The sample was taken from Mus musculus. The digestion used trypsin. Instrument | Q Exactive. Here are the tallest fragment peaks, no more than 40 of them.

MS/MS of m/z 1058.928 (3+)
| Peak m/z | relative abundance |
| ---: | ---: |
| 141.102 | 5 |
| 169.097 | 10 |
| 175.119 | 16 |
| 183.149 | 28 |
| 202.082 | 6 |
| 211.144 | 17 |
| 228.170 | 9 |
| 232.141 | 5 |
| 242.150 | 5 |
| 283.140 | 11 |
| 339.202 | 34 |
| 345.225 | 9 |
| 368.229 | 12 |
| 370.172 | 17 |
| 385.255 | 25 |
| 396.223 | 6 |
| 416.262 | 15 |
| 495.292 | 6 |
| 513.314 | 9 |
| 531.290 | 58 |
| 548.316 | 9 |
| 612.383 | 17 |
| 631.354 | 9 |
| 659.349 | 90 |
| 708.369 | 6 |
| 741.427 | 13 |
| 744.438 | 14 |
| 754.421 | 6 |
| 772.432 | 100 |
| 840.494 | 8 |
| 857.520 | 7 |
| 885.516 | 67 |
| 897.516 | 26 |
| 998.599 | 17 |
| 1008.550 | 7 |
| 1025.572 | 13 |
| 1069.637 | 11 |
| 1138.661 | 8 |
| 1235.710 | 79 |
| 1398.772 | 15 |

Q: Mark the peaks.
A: 175.119 y1; 385.255 y3; 513.314 y4; 612.383 y5; 741.427 y6; 840.494 y7; 897.516 y8; 1025.572 y9; 1138.661 y10; 1235.710 y11; 1398.772 y12; 232.141 b1; 345.225 b2; 416.262 b3; 531.290 b4; 659.349 b5; 772.432 b6; 885.516 b7; 998.599 b8; 1069.637 b9; 368.229 y3-NH3; 1008.550 y9-NH3; 754.421 b6-H2O; 631.354 a5; 744.438 a6; 857.520 a7; 141.102 internal-AP-CO; 169.097 internal-AP; 183.149 internal-PL-CO; 202.082 internal-NS; 211.144 internal-PL; 242.150 internal-QL; 283.140 internal-PAN; 339.202 internal-PLQ; 370.172 internal-PANS; 396.223 internal-PLQG; 495.292 internal-PLQGV

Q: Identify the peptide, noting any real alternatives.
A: [iTRAQ4plex]-SLADQLLIAPANSPLQYPLQGVEVQPLR (prob. 99%)

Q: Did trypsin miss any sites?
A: Zero missed sites.

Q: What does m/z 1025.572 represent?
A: The signal at m/z 1025.572 corresponds to y9, namely the last 9 residues (QGVEVQPLR), charge 1+.